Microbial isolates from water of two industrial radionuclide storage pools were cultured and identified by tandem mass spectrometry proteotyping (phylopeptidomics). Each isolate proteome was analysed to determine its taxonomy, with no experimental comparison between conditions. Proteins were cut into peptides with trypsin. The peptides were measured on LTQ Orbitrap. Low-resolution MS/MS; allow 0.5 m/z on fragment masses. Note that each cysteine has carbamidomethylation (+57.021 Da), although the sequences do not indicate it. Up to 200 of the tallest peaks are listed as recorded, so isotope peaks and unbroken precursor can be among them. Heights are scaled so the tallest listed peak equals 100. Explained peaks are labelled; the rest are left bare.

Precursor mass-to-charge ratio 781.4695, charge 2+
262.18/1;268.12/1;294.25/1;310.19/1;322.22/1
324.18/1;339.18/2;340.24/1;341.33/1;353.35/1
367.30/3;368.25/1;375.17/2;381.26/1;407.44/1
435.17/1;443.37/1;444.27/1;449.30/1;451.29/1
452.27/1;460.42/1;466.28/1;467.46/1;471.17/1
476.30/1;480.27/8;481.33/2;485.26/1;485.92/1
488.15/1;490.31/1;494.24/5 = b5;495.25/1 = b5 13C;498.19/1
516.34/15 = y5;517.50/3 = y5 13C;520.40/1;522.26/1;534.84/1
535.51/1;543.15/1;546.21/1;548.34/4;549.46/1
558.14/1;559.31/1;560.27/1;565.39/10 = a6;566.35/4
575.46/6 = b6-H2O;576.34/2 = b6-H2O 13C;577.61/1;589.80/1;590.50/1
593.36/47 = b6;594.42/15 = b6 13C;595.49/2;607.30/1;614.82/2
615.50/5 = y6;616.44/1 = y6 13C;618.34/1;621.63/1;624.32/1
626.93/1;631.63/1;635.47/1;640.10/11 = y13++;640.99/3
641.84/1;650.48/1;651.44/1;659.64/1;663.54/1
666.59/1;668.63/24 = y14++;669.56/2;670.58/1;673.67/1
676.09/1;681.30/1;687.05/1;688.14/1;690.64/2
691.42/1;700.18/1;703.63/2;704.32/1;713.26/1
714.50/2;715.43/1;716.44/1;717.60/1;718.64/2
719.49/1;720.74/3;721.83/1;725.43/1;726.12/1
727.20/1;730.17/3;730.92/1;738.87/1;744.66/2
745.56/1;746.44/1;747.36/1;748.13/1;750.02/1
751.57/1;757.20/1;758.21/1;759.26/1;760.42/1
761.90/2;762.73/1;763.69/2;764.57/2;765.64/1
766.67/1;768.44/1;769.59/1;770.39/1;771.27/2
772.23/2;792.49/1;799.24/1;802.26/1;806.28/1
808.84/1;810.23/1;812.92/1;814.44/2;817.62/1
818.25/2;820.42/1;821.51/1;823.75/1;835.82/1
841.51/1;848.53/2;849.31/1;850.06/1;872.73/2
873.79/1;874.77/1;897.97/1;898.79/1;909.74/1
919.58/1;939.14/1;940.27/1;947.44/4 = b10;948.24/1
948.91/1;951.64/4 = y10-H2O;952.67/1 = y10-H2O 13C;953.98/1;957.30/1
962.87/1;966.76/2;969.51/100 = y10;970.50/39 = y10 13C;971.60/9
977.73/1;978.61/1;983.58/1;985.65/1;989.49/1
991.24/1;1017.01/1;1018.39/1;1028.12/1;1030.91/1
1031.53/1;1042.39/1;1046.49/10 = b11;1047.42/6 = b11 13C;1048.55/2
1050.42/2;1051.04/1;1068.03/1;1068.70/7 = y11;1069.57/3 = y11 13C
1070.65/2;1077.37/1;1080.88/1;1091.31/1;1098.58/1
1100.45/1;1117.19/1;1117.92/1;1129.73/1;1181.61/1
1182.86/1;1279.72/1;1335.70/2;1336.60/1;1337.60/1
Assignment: LLGPIVPGTVVPNGTK (99%)
Formula: C72H124N18O20 | Mass error: +0.3 ppm | Matched intensity: 61% | Cleavages seen: 6 of 15 | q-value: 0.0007 | Measured neutral mass: 1560.924 Da